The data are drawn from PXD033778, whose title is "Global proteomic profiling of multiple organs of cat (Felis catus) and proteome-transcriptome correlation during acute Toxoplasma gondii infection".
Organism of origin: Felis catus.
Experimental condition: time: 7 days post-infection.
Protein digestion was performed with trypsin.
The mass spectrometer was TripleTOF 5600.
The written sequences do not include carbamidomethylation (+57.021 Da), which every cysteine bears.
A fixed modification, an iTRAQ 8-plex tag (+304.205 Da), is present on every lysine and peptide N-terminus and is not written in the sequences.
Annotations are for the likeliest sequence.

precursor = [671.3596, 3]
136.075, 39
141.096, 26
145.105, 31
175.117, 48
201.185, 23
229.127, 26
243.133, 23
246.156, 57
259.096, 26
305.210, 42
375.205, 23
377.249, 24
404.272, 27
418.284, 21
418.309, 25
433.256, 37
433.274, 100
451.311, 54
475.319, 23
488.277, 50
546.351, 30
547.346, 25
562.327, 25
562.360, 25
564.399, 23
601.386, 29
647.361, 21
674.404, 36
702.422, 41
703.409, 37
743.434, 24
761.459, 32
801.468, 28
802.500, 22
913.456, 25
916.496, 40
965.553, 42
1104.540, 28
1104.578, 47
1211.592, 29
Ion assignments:
- 433.274: b1
- 246.156: y2
- 488.277: y4
- 175.117: y1
- 1104.578: y10
- 965.553: b6
- 305.210: cleaved tag
- 702.422: y6
- 916.496: y8
- 674.404: b3
- 761.459: b4
- 546.351: b2
- 1211.592: b8
- 801.468: y7
- 229.127: y2-NH3
- 743.434: b4-H2O
- 375.205: y3
- 243.133: int. LE
Likeliest peptide: QLQSFGMDVTLLEAR
How sure: 99%
Error: -7.2 ppm | Cleavages seen: 13 of 14 | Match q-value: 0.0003 | Protein match: SWIRM domain-containing protein (KDM1A, A0ABI7ZWI5) | Residues the ladder does not order: T10-L11